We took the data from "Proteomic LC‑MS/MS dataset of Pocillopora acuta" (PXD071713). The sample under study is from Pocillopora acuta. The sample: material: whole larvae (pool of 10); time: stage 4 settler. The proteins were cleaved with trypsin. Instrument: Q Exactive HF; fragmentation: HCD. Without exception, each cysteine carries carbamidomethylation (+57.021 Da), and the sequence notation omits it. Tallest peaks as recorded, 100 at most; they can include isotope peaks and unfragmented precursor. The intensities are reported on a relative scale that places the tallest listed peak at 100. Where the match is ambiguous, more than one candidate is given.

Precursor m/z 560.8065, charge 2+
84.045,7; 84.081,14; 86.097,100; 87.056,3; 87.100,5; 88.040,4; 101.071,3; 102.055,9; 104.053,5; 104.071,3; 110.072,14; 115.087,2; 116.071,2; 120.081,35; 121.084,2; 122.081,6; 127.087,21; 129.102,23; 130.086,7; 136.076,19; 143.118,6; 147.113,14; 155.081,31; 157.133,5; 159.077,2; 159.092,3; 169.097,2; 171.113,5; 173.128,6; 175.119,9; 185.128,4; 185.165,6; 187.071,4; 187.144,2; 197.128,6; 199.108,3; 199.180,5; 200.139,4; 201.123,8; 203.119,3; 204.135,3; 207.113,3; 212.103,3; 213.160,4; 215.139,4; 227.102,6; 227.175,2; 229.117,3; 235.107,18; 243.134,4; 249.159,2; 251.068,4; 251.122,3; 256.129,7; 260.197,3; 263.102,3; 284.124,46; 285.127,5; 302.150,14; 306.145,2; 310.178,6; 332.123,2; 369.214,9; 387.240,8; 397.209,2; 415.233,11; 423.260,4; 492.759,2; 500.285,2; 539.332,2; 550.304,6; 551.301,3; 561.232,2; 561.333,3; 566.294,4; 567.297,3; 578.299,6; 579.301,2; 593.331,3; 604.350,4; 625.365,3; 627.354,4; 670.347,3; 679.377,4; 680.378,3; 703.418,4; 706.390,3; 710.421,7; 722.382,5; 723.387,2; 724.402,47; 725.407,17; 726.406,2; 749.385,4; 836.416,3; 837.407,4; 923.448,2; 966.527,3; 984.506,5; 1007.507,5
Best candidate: GPEIPGFLYK (almost certain, 99%)
Modifications: none | Chemical formula: C55H81N11O14 | Theoretical neutral mass: 1119.5964 Da | Mass error: +1.8 ppm | Order not shown by the fragments: G1-P2, G6-F7
Annotated peaks:
- 147.113: y1
- 310.178: y2
- 423.260: y3
- 627.354: y5
- 724.402: y6
- 966.527: y8
- 155.081: b2
- 284.124: b3
- 397.209: b4
- 129.102: y1-H2O
- 130.086: y1-NH3
- 127.087: a2
- 256.129: a3
- 369.214: a4
- 199.108: int PE-CO
- 215.139: int EI-CO
- 227.102: int PE
- 243.134: int EI
- 302.150: int PGF
- 415.233: int IPGF
- 578.299: int PGFLY
- 84.045: Imm-E-H2O
- 84.081: Imm-K-NH3
- 86.097: Imm-L/I
- 102.055: Imm-E
- 120.081: Imm-F
- 136.076: Imm-Y
- 87.100: Imm-L/I iso1
- 121.084: Imm-F iso1
- 285.127: b3 iso1
- 579.301: int PGFLY iso1
- 725.407: y6 iso1
- 726.406: y6 iso2